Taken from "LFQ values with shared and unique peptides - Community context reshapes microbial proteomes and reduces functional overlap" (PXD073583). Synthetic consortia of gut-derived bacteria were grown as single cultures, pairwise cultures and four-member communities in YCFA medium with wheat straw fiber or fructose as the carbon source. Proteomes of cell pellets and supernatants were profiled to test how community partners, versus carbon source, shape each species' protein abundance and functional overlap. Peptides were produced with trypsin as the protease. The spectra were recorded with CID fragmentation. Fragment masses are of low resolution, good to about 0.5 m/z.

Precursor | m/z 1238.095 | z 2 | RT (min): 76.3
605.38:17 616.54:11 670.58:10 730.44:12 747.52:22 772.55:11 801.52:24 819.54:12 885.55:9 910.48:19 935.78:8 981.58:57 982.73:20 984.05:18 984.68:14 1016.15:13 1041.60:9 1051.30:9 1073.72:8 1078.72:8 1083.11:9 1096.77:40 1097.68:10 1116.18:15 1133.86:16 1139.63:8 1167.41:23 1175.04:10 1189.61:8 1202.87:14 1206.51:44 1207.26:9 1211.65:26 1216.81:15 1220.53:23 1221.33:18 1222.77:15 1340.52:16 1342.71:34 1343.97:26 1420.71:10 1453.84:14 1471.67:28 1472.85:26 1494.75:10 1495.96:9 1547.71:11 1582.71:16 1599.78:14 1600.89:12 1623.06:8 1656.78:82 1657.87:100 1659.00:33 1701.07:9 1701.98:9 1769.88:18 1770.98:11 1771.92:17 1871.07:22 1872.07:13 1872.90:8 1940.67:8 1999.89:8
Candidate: AAGLYETIGQEMDDAYMVELKK 99%
Theoretical neutral mass: 2474.1709 Da
Matched intensity: 61%
Bond coverage: 15 of 21
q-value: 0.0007
Species: Butyrivibrio fibrisolvens
Residues the ladder does not order: G3-Y5, V18-K22
Fragment assignments: 1657.87 = y14 iso1, 1656.78 = y14, 981.58 = y8, 1096.77 = y9, 1342.71 = y11, 1471.67 = y12, 1472.85 = y12 iso1, 1211.65 = y10, 801.52 = b8-H2O, 1167.41 = y20^2, 747.52 = y6, 1871.07 = y16, 982.73 = y8 iso1, 910.48 = y7, 1769.88 = y15, 605.38 = b6, 1599.78 = y13, 1202.87 = y21^2, 1872.07 = y16 iso1, 730.44 = y6-NH3, 1600.89 = y13 iso1, 819.54 = b8, 1770.98 = y15 iso1, 1547.71 = b15-H2O, 616.54 = y5, 1097.68 = y9 iso1, 1494.75 = b14, 885.55 = y15^2, 1999.89 = y17, 935.78 = y16^2, 1078.72 = y9-H2O